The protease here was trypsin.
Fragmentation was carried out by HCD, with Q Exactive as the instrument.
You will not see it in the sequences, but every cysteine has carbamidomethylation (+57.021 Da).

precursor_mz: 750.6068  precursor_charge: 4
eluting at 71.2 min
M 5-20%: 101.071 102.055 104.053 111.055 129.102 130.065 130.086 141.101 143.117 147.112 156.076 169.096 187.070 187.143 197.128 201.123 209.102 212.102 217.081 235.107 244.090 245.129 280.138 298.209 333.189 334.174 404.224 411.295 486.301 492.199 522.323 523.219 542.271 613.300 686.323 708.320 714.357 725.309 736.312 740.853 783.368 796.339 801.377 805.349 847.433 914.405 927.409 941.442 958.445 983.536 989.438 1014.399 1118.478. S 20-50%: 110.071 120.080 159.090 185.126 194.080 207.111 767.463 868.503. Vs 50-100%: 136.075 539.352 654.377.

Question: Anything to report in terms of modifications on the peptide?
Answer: Affirmative: a heavy SILAC label on R26.

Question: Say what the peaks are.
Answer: 185.126 = y1 +R[+10.0083], 298.209 = y2 +L, 411.295 = y3 +L, 539.352 = y4 +Q, 654.377 = y5 +D, 767.463 = y6 +L, 868.503 = y7 +T, 983.536 = y8 +D, 235.107 = b2 +AY, 334.174 = b3 +V, 542.271 = b5 +AH, 613.300 = b6 +A, 714.357 = b7 +T, 801.377 = b8 +S, 989.438 = b10 +MG, 1118.478 = b11 +E, 805.349 = b15(2+), 927.409 = b17(2+) +PF, 522.323 = y4-NH3, 783.368 = b8-H2O, 914.405 = b9-H2O, 796.339 = b15-H2O(2+), 207.111 = a2, 187.070 = GE internal, 209.102 = AH internal, 217.081 = DT internal, 244.090 = DQ internal, 245.129 = PF internal, 280.138 = AHA internal, 492.199 = PPHC internal, 523.219 = PFYD internal, 101.071 = immonium Q, 102.055 = immonium E, 104.053 = immonium M, 110.071 = immonium H, 120.080 = immonium F, 136.075 = immonium Y

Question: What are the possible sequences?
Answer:
1) AYVAHATSMGEPPHCPFYDTLDQLLR[+10.0083] (99%)

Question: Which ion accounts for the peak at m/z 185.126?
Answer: m/z 185.126 is identified as y1, representing the last residue (R), charge 1+.

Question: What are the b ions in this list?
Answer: b2, b3, b5, b6, b7, b8, b10, b11, b15 and b17.